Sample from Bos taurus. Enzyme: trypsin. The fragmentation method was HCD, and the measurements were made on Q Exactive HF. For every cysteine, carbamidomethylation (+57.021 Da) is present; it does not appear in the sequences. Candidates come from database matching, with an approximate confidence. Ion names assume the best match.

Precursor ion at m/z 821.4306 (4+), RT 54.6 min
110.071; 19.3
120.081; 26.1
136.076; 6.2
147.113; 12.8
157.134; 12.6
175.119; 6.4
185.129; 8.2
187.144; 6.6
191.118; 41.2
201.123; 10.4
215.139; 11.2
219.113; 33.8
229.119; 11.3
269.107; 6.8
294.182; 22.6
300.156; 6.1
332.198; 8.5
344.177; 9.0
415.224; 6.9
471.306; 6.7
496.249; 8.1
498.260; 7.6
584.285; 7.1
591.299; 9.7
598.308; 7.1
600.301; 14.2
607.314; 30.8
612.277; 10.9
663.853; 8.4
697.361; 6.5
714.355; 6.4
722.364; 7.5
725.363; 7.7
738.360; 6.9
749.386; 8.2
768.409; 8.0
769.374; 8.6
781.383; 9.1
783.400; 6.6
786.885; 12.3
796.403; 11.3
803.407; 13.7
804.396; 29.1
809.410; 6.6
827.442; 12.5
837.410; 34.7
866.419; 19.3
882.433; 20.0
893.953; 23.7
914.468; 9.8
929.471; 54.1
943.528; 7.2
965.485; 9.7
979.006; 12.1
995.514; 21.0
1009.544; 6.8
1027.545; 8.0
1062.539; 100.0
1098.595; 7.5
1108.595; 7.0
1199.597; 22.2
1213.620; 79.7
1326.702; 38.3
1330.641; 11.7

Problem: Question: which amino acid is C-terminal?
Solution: Lysine, symbol K.

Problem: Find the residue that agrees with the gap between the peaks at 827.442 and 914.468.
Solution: A residue mass of 87.032, that of serine (S), matches the observed gap of 87.026.

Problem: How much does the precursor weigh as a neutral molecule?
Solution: First m/z − 1.00728, then × 4: 3281.693 Da.

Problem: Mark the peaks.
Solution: y1 = 147.11, y2 = 294.18, y6 = 738.36, y8 = 866.42, y9 = 965.49, y10 = 1062.54, y11 = 1199.60, y11²⁺ = 600.30, y12 = 1330.64, y13²⁺ = 722.36, y14²⁺ = 786.89, y15²⁺ = 837.41, y16²⁺ = 893.95, y17²⁺ = 929.47, y18²⁺ = 979.01, b2 = 219.11, b3 = 332.20, b7 = 714.36, b8 = 827.44, b9 = 914.47, b11 = 1098.60, b12 = 1213.62, b12²⁺ = 607.31, b13 = 1326.70, b13²⁺ = 663.85, b10-H2O = 1009.54, b12-H2O²⁺ = 598.31, a2 = 191.12, internal LA-CO = 157.13, internal LA = 185.13, internal LT-CO = 187.14, internal IS = 201.12, internal LT = 215.14, internal DL = 229.12, internal MH = 269.11, internal LAD = 300.16, imm. H = 110.07, imm. F = 120.08

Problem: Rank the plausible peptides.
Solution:
  AFLTGSHISLADLVAITELMHPVGAGCQVFK (0.99)

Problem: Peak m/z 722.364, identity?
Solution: The ion observed at m/z 722.364 is y13²⁺. It represents the last 13 residues (LMHPVGAGCQVFK), charge 2+.